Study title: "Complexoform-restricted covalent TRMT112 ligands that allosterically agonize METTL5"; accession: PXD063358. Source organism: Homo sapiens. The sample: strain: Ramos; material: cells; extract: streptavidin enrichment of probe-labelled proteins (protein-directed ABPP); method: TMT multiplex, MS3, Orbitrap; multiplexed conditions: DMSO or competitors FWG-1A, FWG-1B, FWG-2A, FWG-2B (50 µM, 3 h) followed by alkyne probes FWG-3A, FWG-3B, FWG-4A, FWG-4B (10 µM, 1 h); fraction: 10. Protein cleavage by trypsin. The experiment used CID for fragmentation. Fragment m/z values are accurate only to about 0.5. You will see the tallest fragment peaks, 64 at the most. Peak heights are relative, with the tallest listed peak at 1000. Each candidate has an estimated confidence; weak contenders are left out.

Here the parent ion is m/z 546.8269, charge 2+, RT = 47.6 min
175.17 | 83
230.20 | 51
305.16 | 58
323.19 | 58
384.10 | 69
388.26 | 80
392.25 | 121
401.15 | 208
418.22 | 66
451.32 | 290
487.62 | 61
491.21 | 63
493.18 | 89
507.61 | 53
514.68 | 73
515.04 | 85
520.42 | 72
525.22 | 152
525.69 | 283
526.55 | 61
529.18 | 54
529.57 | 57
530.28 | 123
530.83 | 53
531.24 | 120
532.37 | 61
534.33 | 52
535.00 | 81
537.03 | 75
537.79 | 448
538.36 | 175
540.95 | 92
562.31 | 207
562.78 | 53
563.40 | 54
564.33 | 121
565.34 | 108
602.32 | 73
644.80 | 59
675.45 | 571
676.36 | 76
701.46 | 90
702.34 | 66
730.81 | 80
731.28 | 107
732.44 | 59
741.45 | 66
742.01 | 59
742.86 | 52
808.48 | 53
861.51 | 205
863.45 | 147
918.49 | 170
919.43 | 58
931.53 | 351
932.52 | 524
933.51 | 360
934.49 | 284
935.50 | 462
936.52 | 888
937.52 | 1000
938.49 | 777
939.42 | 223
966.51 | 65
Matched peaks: 675.45 is b4, 537.79 is prec-H2O²⁺, 401.15 is y3-NH3, 562.31 is b3, 861.51 is b5, 918.49 is b6, 392.25 is b1, 531.24 is y4, 701.46 is y6, 175.17 is y1, 676.36 is b4 M+1, 602.32 is y5, 418.22 is y3, 491.21 is b2, 919.43 is b6 M+1, 534.33 is a3
Call: [TMTpro]-SVAIWGR
Assignment confidence: 99%
Mods: a TMTpro tag on the N-terminus; Chemical formula: C44[13C]7H82N12[15N]2O12; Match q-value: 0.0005; Taxon: Homo sapiens; Measured neutral mass: 1091.639 Da; Order not fixed by the main ion series: none